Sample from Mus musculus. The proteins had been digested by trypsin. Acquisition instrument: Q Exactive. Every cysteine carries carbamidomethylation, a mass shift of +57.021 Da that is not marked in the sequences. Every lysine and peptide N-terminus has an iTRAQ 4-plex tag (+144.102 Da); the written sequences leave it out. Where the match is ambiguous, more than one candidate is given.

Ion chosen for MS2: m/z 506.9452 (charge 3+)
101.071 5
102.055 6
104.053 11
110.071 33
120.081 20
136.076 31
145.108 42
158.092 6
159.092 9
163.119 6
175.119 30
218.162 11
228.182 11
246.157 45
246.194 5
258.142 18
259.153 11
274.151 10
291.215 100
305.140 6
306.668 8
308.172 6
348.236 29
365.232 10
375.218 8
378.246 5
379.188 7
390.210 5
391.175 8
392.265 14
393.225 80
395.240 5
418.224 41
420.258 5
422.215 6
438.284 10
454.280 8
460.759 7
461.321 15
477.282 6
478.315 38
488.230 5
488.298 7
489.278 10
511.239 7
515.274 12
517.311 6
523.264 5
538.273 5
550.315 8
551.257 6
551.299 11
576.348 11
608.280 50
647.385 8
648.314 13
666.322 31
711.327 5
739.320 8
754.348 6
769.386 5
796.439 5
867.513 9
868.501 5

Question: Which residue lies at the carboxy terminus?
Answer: K, lysine.

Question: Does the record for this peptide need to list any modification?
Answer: No modifications to list.

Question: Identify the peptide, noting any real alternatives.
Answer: CIPPPYADLGK (prob. 0.99)

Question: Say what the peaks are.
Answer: 136.076 [immonium Y], 145.108 [whole tag], 291.215 [y1+], 305.140 [b1+], 348.236 [y2+], 418.224 [b2+], 461.321 [y3+], 515.274 [b3+], 576.348 [y4+], 647.385 [y5+]

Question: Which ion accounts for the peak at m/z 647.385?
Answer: mz=647.385; ion=y5+; description=the last 5 residues (ADLGK), charge 1+